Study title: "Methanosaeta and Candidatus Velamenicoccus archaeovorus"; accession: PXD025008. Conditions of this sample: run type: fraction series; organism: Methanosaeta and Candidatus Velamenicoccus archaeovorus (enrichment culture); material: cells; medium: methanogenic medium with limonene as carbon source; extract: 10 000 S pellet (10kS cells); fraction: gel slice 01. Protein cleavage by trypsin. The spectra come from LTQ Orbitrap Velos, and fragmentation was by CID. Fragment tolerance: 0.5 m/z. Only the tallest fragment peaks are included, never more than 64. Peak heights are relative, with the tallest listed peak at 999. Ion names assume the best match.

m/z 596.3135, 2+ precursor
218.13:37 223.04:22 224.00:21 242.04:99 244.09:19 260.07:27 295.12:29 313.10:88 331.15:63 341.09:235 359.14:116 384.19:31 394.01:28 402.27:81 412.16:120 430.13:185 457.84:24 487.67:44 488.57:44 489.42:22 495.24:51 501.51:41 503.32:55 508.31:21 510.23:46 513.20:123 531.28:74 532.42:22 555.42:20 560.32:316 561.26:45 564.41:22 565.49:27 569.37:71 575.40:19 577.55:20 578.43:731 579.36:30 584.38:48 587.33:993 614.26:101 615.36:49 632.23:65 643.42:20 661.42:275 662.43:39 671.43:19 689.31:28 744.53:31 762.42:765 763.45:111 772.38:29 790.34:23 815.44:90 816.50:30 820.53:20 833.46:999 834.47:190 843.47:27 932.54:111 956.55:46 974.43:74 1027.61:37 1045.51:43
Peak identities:
218.13 → y2
402.27 → y4
503.32 → y5
560.32 → y6
661.42 → y7
762.42 → y8
833.46 → y9
932.54 → y10
510.23 → y11^2
260.07 → b3
359.14 → b4
430.13 → b5
531.28 → b6
632.23 → b7
689.31 → b8
790.34 → b9
974.43 → b11
1045.51 → b12
384.19 → y4-18
643.42 → y7-18
815.44 → y9-18
242.04 → b3-18
341.09 → b4-18
412.16 → b5-18
513.20 → b6-18
614.26 → b7-18
772.38 → b9-18
843.47 → b10-18
956.55 → b11-18
587.33 → p-18^2
532.42 → b6 isotope
561.26 → y6 isotope
662.43 → y7 isotope
763.45 → y8 isotope
834.47 → y9 isotope
Match: N[+0.9840]GSVATTGTALAK - 99%
Elemental formula: C49H86N14O20 | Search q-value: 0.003